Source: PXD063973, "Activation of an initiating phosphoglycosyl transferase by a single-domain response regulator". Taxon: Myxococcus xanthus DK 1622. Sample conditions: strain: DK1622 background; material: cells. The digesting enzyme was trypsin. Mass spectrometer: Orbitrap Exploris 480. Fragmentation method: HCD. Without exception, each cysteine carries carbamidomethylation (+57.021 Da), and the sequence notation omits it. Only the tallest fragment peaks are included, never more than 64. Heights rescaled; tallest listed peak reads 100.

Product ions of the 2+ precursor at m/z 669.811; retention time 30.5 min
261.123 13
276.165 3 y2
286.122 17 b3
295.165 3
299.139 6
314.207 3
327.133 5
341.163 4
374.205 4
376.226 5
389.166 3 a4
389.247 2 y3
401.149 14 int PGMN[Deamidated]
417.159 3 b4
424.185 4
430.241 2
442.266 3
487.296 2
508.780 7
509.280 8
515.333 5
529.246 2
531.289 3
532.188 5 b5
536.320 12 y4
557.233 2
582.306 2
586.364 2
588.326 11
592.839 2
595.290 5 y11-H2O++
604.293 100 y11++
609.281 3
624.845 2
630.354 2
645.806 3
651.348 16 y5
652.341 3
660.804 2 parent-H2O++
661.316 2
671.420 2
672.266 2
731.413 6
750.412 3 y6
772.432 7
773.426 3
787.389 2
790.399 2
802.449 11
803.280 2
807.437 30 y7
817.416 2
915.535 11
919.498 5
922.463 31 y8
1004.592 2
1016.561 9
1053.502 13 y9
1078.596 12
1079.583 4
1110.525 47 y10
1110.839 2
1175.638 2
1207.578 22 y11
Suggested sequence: MPGMN[Deamidated]GVDFLTR (very strong)
Modifications: deamidation on N5 | Monoisotopic mass: 1337.6108 Da | Source protein: histidine kinase (hsfB, Q1D1F8) | Protein positions: 71-82 | Protein's organism: Myxococcus xanthus